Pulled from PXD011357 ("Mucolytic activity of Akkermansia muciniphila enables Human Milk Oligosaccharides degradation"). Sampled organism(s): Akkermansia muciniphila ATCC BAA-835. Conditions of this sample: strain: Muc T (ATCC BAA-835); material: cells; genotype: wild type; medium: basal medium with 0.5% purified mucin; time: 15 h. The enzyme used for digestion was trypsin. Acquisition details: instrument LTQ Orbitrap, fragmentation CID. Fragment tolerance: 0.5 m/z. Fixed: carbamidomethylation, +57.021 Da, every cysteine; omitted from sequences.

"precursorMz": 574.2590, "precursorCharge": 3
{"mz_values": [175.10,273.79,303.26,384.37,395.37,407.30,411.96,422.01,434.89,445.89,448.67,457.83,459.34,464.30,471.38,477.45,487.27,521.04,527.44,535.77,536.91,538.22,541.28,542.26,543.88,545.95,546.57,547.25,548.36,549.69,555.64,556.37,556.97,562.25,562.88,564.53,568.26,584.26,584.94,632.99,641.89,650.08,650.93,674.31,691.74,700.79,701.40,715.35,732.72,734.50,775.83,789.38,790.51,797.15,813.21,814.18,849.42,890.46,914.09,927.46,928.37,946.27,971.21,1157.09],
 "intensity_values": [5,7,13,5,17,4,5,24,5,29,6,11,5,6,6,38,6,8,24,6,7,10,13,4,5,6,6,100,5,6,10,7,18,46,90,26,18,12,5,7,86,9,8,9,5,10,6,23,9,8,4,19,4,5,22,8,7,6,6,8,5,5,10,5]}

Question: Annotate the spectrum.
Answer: y1+ +R at 175.10, y2+ +K at 303.26, y4++ +NE at 273.79, y7+ +GSV at 789.38, y7++ at 395.37, y8+ +T at 890.46, y8++ at 445.89, y9++ +Y at 527.44, y10++ +N at 584.26, y11++ +D at 641.89, y12+++ +M(ox) at 477.45, y13++ +Y at 797.15, b6-H2O+ at 813.21, b7-H2O++ at 457.83, b12-H2O++ at 700.79, y12++ or y6-NH3+ at 715.35, precursor-H2O+++ at 568.26, y7+ isotope at 790.51, b6-H2O+ isotope at 814.18

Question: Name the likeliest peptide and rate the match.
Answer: QYM(ox)DNYTGSVNEKR, 0.99